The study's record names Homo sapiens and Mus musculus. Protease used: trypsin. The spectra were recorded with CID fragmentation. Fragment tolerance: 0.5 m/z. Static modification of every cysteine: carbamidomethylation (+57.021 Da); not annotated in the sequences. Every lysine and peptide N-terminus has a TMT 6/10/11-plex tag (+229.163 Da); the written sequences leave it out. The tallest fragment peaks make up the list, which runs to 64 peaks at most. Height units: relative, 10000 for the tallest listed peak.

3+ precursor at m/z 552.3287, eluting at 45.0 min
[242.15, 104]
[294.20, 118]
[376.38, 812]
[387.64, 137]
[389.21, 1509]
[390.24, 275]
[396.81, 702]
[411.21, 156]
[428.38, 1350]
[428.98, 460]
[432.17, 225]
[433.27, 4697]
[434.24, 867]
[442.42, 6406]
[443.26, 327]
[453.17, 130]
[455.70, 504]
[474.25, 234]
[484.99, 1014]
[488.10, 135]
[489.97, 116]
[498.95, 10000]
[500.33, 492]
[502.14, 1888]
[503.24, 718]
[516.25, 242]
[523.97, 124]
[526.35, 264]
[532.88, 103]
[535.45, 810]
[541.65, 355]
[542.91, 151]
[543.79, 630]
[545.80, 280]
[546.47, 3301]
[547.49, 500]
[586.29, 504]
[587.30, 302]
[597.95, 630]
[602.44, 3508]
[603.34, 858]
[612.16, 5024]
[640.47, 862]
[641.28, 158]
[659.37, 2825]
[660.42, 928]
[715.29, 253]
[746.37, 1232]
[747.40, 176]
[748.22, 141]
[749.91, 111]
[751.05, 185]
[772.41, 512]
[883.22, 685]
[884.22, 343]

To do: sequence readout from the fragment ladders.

In neutral form, the 3+ precursor at m/z 552.3287 has a mass of 1653.964 Da.

Series: y; read from: C-terminus; start: water plus a proton (19.018):
y1 376.38: +357.36 = K(+229.16)
y2 433.27: +56.89 = G
y4 659.37: +226.10 = a gap that fits E + P, or L/I + L/I (order open)
y5 772.41: +113.04 = L/I
Last y ion to whole peptide (MH+): 882.56 = a stretch that the mass alone does not identify

The b-ion series, read from the N-terminus, with a start of 1.007 (one proton):
b? 586.29: +585.28 = a stretch that the mass alone does not identify
b? 746.37: +160.08 = C(+57.02)
b? 883.22: +136.85 = H

The steps fix (585.28 Da)CHL(226.10 Da)GK, where a mass stands for residues that they leave open. Read L as L or I.

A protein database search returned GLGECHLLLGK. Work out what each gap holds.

The gap of 585.28 is [TMT6plex]-GLGE, calculated 585.333.
The gap of 226.10 is LL, calculated 226.168.
The whole peptide comes to 1653.964 Da, against 1653.964 measured.

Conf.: very strong, 99%
Labelled peaks: y1+ = 376.38 | y2+ = 433.27 | y2+ isotope = 434.24 | b6++ = 442.42 | b7++ = 498.95 | y7++ = 535.45 | b4+ = 586.29 | b9++ = 612.16 | b10++ = 640.47 | y4+ = 659.37 | y4+ isotope = 660.42 | b5+ = 746.37 | b5+ isotope = 747.40 | y5+ = 772.41 | b6+ = 883.22 | b6+ isotope = 884.22